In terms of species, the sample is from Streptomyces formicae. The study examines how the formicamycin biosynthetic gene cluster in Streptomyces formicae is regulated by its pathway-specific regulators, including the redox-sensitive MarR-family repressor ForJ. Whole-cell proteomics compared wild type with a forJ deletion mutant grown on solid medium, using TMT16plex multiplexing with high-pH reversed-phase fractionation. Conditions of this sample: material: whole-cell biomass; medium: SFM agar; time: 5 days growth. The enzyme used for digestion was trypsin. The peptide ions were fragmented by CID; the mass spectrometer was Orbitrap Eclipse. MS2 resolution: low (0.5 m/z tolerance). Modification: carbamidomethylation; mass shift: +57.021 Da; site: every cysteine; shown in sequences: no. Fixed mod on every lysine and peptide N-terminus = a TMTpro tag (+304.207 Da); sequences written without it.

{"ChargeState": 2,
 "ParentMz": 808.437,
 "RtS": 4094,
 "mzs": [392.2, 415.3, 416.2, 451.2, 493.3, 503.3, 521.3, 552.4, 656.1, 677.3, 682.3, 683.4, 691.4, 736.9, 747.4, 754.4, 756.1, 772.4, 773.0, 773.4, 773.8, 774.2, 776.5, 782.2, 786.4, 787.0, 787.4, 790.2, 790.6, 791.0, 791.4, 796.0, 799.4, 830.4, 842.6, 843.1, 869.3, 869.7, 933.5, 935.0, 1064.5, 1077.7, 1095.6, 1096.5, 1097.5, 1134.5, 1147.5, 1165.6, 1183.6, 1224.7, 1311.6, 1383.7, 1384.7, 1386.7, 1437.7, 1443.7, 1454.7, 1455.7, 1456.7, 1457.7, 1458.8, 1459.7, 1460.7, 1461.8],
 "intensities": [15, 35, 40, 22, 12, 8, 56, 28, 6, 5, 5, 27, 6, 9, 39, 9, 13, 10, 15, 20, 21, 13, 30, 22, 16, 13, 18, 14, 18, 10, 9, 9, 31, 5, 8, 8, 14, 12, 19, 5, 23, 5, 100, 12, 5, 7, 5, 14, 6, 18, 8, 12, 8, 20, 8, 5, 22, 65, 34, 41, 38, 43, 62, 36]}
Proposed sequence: SEPEWMTK
Reliability: 99%
Mods: only the fixed ones | Chemical formula: C60[13C]14H116N12[15N]4O21S | Calculated mass: 1614.8573 Da | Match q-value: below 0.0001 | Organism: Streptomyces formicae
Fragment assignments:
y1 +K	451.2
y2 +T	552.4
y3 +M	683.4
y6 +PEW	1095.6
y7 +E	1224.7
b1 +S	392.2
b2 +E	521.3
b4 +PE	747.4
b5 +W	933.5
b6 +M	1064.5
b7 +T	1165.6
y6-H2O	1077.7
b2-H2O	503.3
b7-H2O	1147.5
a2	493.3
precursor-H2O^2	799.4
y6+i	1096.5